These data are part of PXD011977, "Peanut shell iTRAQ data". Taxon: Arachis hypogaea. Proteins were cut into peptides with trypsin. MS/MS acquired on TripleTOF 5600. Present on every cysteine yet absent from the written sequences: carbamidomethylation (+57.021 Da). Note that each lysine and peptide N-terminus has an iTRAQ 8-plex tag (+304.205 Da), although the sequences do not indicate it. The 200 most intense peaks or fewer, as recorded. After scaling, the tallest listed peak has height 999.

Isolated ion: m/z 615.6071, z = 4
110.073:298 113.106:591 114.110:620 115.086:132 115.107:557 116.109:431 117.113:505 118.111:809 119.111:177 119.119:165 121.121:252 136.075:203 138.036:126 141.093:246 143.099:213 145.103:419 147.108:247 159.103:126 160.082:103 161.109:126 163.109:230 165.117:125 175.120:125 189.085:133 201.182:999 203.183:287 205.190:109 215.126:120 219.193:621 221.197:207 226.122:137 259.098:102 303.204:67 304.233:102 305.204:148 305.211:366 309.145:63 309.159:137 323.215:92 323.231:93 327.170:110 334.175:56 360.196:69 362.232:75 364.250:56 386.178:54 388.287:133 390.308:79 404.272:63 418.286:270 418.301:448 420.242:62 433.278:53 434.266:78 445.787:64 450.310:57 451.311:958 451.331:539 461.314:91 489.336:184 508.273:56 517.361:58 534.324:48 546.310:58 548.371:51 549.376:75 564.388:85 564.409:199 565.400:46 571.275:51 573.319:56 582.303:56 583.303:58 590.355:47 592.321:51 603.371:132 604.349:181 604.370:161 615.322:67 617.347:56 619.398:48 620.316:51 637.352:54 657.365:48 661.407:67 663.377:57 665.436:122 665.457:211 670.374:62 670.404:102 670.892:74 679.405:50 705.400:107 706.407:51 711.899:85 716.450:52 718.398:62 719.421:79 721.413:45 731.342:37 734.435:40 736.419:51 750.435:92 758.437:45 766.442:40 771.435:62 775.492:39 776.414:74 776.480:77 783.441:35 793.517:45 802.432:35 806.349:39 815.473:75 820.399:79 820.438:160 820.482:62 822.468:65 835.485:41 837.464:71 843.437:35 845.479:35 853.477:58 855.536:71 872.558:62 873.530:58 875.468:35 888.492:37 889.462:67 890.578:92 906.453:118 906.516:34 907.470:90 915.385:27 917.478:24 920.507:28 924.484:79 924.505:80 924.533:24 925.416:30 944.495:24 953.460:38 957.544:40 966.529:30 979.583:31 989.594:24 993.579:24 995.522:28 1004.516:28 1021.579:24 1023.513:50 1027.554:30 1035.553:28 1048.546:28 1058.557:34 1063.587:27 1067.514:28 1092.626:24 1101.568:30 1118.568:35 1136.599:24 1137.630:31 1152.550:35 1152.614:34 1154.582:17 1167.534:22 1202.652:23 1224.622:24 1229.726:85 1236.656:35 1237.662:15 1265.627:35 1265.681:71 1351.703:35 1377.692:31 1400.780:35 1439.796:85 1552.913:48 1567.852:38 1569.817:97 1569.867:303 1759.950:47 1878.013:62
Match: LADTDSKTEPQTIK
Match confidence: very strong
Chemical formula: C86[13C]21H183N26[15N]3O35
Monoisotopic mass: 2458.4047 Da
Intensity explained: 39%
Bond coverage: 12 of 13
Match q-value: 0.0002
Matched peaks: 451.311 y1; 564.409 y2; 665.457 y3; 793.517 y4; 890.578 y5; 445.787 y5^2; 820.482 y9^2; 1021.579 y13^2; 418.301 b1; 489.336 b2; 604.370 b3; 705.400 b4; 820.438 b5; 907.470 b6; 670.404 b7^2; 1569.867 b9; 775.492 y4-H2O; 776.480 y4-NH3; 872.558 y5-H2O; 873.530 y5-NH3; 802.432 b5-H2O; 889.462 b6-H2O; 711.899 b8-H2O^2; 776.414 b9-H2O^2; 1878.013 b12-H2O; 390.308 a1; 309.159 internal PQT-H2O; 327.170 internal PQT; 736.419 internal TDSK; 750.435 internal SKTE; 113.106 reporter; 114.110 reporter; 115.107 reporter; 116.109 reporter; 117.113 reporter; 118.111 reporter; 119.111 reporter; 119.119 reporter; 121.121 reporter; 706.407 b4+i